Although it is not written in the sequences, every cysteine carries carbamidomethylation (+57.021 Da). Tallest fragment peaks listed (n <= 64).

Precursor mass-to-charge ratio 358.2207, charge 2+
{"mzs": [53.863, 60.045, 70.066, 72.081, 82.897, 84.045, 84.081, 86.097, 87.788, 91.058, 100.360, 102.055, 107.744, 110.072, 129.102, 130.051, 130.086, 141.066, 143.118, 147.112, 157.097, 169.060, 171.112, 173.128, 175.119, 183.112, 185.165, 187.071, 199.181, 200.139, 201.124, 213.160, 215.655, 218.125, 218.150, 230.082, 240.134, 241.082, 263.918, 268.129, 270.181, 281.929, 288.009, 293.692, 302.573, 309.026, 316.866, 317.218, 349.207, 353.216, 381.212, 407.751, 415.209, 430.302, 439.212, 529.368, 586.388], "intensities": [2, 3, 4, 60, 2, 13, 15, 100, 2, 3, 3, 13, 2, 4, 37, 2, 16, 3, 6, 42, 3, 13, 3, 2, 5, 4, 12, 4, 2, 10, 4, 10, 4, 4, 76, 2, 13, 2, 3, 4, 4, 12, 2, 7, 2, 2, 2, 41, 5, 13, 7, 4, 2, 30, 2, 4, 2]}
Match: EGVLVAK - 99%
Formula: C32H58N8O10; Calculated monoisotopic mass: 714.4276 Da; Error: -1.0 ppm; Explained intensity: 82%; Backbone bonds with an ion: 6 of 6; Taxon: Aspergillus brasiliensis; Order taken from the database: none
Fragment annotation: immonium V at 72.081, immonium E-H2O at 84.045, immonium K-NH3 at 84.081, immonium L/I at 86.097, a1 at 102.055, y1-H2O at 129.102, y1-NH3 at 130.086, VA-CO internal at 143.118, y1 at 147.112, GV internal at 157.097, b2-H2O at 169.060, VA internal at 171.112, VL-CO internal at 185.165, b2 at 187.071, y2-H2O at 200.139, y2-NH3 at 201.124, VL internal at 213.160, y4 2+ at 215.655, y2 at 218.150, b3-H2O at 268.129, GVL internal at 270.181, y3 at 317.218, b4-H2O at 381.212, y4 at 430.302, y5 at 529.368, y6 at 586.388

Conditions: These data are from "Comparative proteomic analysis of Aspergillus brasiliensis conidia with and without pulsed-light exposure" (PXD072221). Sample organism: Aspergillus brasiliensis CBS 101740. Proteins briefly migrated in SDS-PAGE, excised as a single band, cysteines alkylated, trypsin digested; label-free LC-MS/MS on a Q Exactive HF. Recorded for this sample: strain: CBS 101740; material: conidia; treatment: pulsed light; dose: 1.24 J/cm2. Enzymatic digestion was performed using trypsin. The spectra were recorded on Q Exactive HF.